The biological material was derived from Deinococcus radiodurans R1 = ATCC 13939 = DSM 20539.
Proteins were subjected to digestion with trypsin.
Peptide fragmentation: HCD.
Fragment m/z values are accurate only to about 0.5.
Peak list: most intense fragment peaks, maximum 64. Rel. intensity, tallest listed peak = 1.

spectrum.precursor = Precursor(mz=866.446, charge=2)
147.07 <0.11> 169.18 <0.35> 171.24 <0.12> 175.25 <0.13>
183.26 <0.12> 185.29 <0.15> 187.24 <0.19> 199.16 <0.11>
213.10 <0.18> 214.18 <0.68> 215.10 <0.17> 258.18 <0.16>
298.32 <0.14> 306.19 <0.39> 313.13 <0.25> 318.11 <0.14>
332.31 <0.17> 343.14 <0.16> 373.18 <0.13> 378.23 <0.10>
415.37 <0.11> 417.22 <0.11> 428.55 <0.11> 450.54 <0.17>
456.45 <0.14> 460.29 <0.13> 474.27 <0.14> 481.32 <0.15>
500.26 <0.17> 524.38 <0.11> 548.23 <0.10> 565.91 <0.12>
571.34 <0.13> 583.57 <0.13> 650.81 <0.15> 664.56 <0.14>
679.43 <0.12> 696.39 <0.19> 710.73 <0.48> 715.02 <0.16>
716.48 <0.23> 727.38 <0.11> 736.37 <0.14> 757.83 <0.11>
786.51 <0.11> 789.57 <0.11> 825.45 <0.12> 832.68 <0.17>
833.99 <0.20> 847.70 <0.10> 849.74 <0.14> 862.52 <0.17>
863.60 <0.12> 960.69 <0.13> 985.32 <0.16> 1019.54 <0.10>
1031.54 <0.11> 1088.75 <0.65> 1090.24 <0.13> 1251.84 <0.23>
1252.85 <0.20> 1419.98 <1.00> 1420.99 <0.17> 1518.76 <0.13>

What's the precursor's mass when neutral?
The calculation (m/z − 1.00728) × 2 returns 1730.877 Da.

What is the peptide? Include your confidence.
VNVPAYGAQGQVLEMR (0.99)

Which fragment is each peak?
y1 175.25
y2 306.19
y4 548.23
y7 832.68
y8 960.69
y9 1031.54
y10 1088.75
y11 1251.84
y13 1419.98
y13 2+ 710.73
y14 1518.76
b2 214.18
b3 313.13
b5 481.32
y11 isotope 1252.85
y13 isotope 1420.99